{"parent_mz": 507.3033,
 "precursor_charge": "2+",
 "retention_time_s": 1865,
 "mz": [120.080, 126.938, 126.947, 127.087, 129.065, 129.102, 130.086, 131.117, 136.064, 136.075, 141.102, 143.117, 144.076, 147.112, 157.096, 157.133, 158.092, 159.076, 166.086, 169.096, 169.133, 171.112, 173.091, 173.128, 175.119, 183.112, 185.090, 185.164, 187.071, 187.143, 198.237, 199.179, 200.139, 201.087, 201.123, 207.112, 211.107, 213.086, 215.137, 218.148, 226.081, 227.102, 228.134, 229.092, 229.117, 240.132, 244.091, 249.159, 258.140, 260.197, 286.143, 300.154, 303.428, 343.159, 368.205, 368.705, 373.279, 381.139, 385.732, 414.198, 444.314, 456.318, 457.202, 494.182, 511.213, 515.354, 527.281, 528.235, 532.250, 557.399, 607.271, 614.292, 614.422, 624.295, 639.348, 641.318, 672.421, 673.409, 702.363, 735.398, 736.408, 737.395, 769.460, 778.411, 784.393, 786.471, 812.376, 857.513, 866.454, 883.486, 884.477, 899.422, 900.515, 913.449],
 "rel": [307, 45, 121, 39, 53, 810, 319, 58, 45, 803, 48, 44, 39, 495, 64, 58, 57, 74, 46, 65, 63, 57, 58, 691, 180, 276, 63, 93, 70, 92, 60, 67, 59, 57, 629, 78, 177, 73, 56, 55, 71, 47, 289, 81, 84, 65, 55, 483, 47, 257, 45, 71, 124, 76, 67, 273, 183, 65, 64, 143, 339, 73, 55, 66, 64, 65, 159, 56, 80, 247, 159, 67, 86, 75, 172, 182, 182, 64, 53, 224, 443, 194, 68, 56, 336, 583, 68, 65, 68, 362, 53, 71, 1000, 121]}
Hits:
* INNDIALIK [65%]
* LNNDIALIK [25%]
* INNDIALLK [10%]
The I/L forms fit the peaks equally well.
Peak assignments (top candidate): y1+ +K (147.112) | y2+ +I (260.197) | y3+ +L (373.279) | y4+ +A (444.314) | y5+ +I (557.399) | y6+ +D (672.421) | y7+ +N (786.471) | y8+ +N (900.515) | b2+ +IN (228.134) | b4+ +ND (457.202) | b6+ +IA (641.318) | y1-H2O+ (129.102) | y1-NH3+ (130.086) | y8-NH3+ (883.486) | b2-NH3+ (211.107) | b6-NH3+ (624.295) | b7-H2O+ (736.408) | a2+ (200.139) | internal DIA (300.154) | internal NDI (343.159) | internal NDIA (414.198)

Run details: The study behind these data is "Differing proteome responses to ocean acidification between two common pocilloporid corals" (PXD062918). The sample is from Stylophora pistillata. Sample details: material: whole body tissue; treatment: seawater pCO2 ~940 ppm; time: 62 days; medium: seawater at 28 C; method: Q Exactive HF, label-free. Proteins were digested with trypsin. These are HCD spectra.